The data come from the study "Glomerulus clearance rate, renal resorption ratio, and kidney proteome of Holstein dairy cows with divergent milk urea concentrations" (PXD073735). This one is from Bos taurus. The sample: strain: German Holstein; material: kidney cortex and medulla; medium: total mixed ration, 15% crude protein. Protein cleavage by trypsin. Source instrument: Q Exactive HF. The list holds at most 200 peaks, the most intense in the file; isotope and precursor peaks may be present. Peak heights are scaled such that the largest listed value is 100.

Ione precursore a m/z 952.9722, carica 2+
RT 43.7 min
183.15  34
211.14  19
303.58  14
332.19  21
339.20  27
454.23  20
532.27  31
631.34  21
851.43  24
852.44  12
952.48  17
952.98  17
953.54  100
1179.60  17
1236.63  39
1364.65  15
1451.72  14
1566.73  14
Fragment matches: 332.19 is y4, 532.27 is y6, 631.34 is y7, 851.43 is y9, 1179.60 is y12, 1236.63 is y13, 1451.72 is y15, 1566.73 is y16, 211.14 is b2, 339.20 is b3, 454.23 is b4, 183.15 is a2, 852.44 is y9 M+1
Possible sequences:
  PIQDSQGSLQGYVAEGGAK (firm)
Chemical formula: C81H129N23O30 | Theoretical neutral mass: 1903.9276 Da | Error: +1.2 ppm | Share of listed intensity explained: 64% | Cleavages seen: 9 of 18 | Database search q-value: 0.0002 | Source protein: Aldehyde dehydrogenase family 16 member A1 (ALDH16A1, A6QR56) | Taxon: Bos taurus | Measured neutral mass: 1903.930 Da